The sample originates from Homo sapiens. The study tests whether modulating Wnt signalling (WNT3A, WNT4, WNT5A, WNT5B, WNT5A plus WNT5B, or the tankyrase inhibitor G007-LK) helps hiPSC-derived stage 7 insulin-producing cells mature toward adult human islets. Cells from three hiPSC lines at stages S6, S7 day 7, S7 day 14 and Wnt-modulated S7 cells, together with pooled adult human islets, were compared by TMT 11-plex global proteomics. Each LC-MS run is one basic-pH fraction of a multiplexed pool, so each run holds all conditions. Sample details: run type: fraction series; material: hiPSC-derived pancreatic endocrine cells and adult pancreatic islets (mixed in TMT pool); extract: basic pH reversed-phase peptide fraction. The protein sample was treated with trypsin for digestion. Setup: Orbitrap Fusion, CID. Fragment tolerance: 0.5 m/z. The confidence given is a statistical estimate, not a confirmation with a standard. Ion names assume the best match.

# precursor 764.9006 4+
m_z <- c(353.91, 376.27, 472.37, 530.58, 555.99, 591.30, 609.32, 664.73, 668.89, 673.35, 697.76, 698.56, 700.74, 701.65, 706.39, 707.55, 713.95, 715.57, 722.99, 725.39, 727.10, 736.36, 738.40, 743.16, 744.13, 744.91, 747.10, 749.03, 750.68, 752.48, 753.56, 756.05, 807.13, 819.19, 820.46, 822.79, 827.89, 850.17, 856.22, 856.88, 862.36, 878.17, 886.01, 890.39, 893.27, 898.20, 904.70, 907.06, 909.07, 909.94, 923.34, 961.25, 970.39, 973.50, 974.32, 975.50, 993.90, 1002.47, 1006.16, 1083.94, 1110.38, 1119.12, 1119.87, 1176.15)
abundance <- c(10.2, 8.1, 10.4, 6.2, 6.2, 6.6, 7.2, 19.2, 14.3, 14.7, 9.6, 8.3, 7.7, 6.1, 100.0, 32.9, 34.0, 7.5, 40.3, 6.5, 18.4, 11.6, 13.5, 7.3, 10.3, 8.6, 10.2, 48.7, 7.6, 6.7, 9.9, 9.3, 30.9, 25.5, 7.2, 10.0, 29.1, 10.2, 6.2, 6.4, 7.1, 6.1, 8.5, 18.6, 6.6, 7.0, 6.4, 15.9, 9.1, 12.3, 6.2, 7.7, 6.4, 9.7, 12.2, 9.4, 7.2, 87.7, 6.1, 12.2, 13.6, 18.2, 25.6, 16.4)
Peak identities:
- y4, 472.37
- y5 +H, 609.32
- y6 +P, 706.39
- y8 +AL, 890.39
- y10 +GY, 1110.38
- y14(2+), 807.13
- y15(2+) +V, 856.22
- y20(3+), 736.36
- y23(3+) +SGD, 822.79
- b6, 850.17
- b8 +GV, 1006.16
- b11(2+) +THT, 673.35
- b12(2+) +V, 722.99
- b14(2+) +PI, 827.89
- b16(2+) +YE, 974.32
- b17(2+) +G, 1002.47
- b18(2+) +Y, 1083.94
- b19(2+) +A, 1119.87
- b20(2+) +L, 1176.15
- y7 or b14-H2O(2+), 819.19
- y16(2+) or b7, 907.06
- y6 iso1, 707.55
Peptide call: (+229.16)-VM(+15.99)DSGDGVTHTVPIYEGYALPHAILR - 0.99
Calculated monoisotopic mass: 3055.5640 Da; Specificity: one end was not made by the enzyme